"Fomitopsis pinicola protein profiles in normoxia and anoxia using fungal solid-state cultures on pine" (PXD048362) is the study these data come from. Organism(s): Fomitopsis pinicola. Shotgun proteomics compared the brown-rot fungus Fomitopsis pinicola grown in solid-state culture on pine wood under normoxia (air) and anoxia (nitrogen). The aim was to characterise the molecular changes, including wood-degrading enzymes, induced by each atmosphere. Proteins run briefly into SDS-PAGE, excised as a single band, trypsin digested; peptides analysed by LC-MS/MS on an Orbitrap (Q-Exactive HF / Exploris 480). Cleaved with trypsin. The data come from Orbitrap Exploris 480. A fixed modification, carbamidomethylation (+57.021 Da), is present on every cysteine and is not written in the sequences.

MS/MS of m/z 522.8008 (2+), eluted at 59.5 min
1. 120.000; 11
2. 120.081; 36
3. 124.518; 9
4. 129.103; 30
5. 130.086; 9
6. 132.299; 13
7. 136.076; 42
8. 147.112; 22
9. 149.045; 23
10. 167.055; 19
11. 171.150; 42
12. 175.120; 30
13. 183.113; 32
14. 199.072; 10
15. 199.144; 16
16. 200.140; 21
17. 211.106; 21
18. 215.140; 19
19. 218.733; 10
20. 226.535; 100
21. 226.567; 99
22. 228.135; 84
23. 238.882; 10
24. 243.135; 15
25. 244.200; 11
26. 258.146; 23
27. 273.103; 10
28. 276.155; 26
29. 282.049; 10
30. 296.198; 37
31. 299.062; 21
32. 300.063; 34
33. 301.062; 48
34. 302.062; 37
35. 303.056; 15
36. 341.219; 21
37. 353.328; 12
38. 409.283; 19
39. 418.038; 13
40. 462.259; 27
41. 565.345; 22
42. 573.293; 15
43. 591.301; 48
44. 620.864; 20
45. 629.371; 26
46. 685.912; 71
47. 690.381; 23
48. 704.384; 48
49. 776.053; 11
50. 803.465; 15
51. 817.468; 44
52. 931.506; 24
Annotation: 129.103 -> y1-H2O, 130.086 -> y1-NH3, 147.112 -> y1, 200.140 -> a2, 211.106 -> b2-NH3, 228.135 -> b2, 258.146 -> y2-H2O, 276.155 -> y2, 341.219 -> b3, 462.259 -> y4, 573.293 -> y5-H2O, 591.301 -> y5, 704.384 -> y6, 817.468 -> y7, 931.506 -> y8
Likeliest peptide: LNLLESVEK (confidence 0.99)
Molecular formula: C46H81N11O16
Bond coverage: 7 of 8